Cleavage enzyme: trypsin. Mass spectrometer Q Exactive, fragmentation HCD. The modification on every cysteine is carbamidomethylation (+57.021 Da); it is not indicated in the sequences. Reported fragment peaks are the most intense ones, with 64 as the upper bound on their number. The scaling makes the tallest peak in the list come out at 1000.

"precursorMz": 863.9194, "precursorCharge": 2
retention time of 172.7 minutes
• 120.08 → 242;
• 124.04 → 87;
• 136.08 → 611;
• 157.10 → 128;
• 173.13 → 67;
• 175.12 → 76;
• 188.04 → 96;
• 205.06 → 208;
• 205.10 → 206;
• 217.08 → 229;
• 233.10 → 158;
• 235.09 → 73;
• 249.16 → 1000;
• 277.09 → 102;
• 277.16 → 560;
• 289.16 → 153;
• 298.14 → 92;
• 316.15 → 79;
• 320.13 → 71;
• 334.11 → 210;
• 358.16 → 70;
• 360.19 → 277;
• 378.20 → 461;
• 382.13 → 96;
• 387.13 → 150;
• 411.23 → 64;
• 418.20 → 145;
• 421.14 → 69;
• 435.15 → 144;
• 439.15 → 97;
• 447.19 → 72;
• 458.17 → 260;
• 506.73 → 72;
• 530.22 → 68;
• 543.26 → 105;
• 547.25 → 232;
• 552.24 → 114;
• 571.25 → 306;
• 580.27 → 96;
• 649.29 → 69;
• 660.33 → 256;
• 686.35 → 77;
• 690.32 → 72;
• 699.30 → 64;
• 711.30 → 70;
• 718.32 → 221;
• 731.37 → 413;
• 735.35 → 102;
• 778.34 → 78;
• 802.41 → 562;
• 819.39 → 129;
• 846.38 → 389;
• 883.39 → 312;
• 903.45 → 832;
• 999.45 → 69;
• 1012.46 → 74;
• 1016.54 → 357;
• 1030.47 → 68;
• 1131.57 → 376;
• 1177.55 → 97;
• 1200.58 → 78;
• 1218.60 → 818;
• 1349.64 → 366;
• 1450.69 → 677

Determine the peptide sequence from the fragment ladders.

With a charge of 2+, the precursor at m/z 863.9194 amounts to 1725.824 Da as a neutral molecule.

Reading the y ions from the C-terminus, with water plus a proton (19.018) as the start:
y1 175.12: +156.10 = R
y2 289.16: +114.04 = N
y3 418.20: +129.04 = E
y4 547.25: +129.05 = E
y5 660.33: +113.08 = L/I
y6 731.37: +71.04 = A
y7 802.41: +71.04 = A
y8 903.45: +101.04 = T
y9 1016.54: +113.09 = L/I
y10 1131.57: +115.03 = D
y11 1218.60: +87.03 = S
y12 1349.64: +131.04 = M
y13 1450.69: +101.05 = T
Delta mass, final y ion to intact peptide (MH+): 276.14 = a mass that would fit L/I + Y

b ladder, read from the N-terminal end, beginning with a proton (1.007):
b2 277.16: +276.15 = a mass that would fit L/I + Y
b3 378.20: +101.04 = T
b? 711.30: +333.10 = a mass that would fit M(+15.99) + W

So far the sequence reads {276.15}TMSDLTAALEENR, with masses in place of the unread parts. L stands for leucine or isoleucine, which have the same mass.

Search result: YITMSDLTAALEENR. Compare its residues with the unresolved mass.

276.15 = YI (calculated 276.147)
Whole peptide: calculated 1725.824 Da, measured 1725.824.

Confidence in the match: 99%
Peak assignments: 175.12 = y1; 289.16 = y2; 418.20 = y3; 547.25 = y4; 660.33 = y5; 731.37 = y6; 802.41 = y7; 903.45 = y8; 1016.54 = y9; 1131.57 = y10; 1218.60 = y11; 1349.64 = y12; 1450.69 = y13; 277.16 = b2; 378.20 = b3; 711.30 = b6; 530.22 = y4-NH3; 1200.58 = y11-H2O; 360.19 = b3-H2O; 249.16 = a2; 205.10 = internal TM-CO; 233.10 = internal TM; 298.14 = internal SDL-H2O; 316.15 = internal SDL; 320.13 = internal TMS; 334.11 = internal MSD; 435.15 = internal TMSD; 136.08 = Y immonium